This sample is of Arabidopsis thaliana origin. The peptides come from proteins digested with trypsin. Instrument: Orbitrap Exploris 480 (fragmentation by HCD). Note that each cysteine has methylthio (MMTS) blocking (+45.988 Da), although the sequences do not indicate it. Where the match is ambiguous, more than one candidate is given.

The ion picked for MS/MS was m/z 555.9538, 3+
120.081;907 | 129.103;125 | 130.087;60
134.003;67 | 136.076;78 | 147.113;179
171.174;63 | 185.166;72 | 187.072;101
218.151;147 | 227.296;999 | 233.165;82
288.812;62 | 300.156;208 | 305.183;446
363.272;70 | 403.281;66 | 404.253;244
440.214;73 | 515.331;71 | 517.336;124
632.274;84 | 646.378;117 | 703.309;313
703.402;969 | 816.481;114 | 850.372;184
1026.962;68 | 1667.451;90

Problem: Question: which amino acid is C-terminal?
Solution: K = lysine.

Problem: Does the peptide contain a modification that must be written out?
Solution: No, none to report.

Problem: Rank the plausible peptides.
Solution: APNSFGEFLGELVSAK
Certainty: almost certain, 99%
Could also be: n/a

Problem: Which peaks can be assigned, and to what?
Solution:
120.081	imm(F)
129.103	y1-H2O
130.087	y1-NH3
147.113	y1
187.072	internal-GE
218.151	y2
300.156	internal-LGE
305.183	y3
404.253	y4
517.336	y5
646.378	y6
703.309	b7
703.402	y7
816.481	y8
850.372	b8

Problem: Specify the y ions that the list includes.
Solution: y1, y2, y3, y4, y5, y6, y7 and y8.